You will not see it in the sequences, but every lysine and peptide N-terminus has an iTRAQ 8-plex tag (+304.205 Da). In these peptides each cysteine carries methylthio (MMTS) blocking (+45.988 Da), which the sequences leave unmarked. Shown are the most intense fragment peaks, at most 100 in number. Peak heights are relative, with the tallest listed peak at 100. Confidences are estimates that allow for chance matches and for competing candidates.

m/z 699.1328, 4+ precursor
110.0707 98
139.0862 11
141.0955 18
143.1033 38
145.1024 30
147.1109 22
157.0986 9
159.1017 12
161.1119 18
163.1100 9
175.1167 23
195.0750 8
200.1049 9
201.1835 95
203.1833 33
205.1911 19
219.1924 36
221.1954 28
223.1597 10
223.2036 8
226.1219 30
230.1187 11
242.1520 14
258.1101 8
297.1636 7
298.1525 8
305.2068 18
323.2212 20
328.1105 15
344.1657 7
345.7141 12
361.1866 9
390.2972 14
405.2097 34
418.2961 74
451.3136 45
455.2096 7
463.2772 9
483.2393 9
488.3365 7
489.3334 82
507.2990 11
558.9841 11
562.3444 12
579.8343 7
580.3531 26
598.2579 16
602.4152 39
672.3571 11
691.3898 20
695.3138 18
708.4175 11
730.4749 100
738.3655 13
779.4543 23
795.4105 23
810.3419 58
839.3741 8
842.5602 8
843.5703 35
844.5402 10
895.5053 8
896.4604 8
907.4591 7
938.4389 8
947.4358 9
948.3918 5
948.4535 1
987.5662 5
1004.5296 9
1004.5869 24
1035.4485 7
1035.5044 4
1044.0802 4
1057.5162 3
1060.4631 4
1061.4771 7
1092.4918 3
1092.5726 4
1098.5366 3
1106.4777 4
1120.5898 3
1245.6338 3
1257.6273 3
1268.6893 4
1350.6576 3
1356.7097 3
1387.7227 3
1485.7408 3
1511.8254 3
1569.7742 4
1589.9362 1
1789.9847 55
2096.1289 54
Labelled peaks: b4 at 730.4749 | Imm-H at 110.0707 | b2 at 489.3334 | b1 at 418.2961 | b13 at 1789.9847 | y1 at 451.3136 | b3 at 602.4152 | b5 at 843.5703 | y2 at 580.3531 | y6 at 1004.5869 | y4 at 779.4543 | y3-NH3 at 691.3898 | internal PDRNPD at 695.3138 | internal PDD at 328.1105 | a1 at 390.2972 | y2-H2O at 562.3444 | y3-H2O(2+) at 345.7141 | b15(3+) at 672.3571 | b12(3+) at 558.9841 | y3 at 708.4175 | internal QE at 258.1101 | y13(2+) at 907.4591
ID: LALQLHPDRNPDDPQAQEK
Confidence in the match: 0.99
Precursor error: -0.3 ppm | Share of listed intensity explained: 43% | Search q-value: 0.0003 | Protein: DnaJ homolog subfamily B member 11 (DNAJB11, Q9UBS4) | Location: 48-66

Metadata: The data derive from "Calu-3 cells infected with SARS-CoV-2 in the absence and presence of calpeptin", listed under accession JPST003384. The sample was prepared from Homo sapiens. Conditions of this sample: strain: Calu-3; material: cells. Enzyme: trypsin. The instrument in this experiment was TripleTOF 5600.